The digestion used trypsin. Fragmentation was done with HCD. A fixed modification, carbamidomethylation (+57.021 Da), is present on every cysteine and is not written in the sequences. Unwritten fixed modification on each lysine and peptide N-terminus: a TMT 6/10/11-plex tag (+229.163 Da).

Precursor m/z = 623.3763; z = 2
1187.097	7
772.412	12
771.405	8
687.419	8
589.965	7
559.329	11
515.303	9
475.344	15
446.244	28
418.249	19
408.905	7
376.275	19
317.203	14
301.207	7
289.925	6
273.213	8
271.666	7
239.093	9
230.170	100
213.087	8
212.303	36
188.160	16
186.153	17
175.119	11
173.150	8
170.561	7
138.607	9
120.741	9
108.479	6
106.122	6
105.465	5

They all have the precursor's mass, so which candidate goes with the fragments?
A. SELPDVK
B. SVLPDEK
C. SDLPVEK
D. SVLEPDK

Option A.

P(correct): 0.99
Peak identities:
- y1+, 376.28
- y2+, 475.34
- y4+, 687.42
- b1+, 317.20
- b2+, 446.24
- b3+, 559.33
- b5+, 771.41
- a2+, 418.25
- intact tag, 230.17